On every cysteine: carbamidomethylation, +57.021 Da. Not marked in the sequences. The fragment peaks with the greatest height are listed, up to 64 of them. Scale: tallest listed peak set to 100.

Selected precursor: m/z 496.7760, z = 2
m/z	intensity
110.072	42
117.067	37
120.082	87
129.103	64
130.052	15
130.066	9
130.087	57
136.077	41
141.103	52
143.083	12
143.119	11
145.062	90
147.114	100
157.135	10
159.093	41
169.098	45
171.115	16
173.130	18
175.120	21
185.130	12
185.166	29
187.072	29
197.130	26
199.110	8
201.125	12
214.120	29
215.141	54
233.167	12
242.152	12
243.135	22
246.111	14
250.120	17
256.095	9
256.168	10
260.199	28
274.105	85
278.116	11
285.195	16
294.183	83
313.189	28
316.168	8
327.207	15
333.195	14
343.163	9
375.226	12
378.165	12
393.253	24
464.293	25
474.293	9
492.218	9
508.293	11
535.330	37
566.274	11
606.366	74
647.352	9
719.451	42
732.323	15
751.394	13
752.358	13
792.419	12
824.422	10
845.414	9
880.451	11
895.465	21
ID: SGELAAAVFK
Probability: 0.99
PTMs: none
Elemental formula: C45H73N11O14
Calculated mass: 991.5338 Da
Intensity explained: 63%
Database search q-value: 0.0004
Order not shown by the fragments: S1-G2
Fragment ions:
117.067  a2
120.082  imm(F)
129.103  y1-H2O
130.087  y1-NH3
143.083  int. AA
143.119  int. AV-CO
145.062  b2
147.114  y1
157.135  int. LA-CO
171.115  int. AV
185.130  int. LA
187.072  int. GE
214.120  int. AAA
215.141  int. EL-CO
242.152  int. AAV
243.135  int. EL
246.111  a3
256.095  b3-H2O
256.168  int. LAA
274.105  b3
294.183  y2
313.189  int. AAAV
327.207  int. LAAA
393.253  y3
464.293  y4
535.330  y5
606.366  y6
719.451  y7

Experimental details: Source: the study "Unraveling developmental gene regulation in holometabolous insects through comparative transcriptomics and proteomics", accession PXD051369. The sample material stems from Bombyx mori. Sample conditions: material: whole animal; time: egg, freshly laid (white); stage: egg. Protein cleavage by trypsin. The fragmentation method was HCD, and the measurements were made on Orbitrap Exploris 480.